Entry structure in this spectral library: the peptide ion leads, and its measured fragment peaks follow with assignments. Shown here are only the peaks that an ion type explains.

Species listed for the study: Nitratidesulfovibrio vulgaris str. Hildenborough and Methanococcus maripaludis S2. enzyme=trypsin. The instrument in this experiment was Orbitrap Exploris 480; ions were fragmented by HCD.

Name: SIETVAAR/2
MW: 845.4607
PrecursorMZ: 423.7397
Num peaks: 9
102.055 98 imm. E
173.129 931 a2
175.120 268 y1
201.126 180 b2
317.194 141 y3
416.265 116 y4
517.311 266 y5
628.344 165 y6-H2O
646.355 999 y6
Match probability: 99%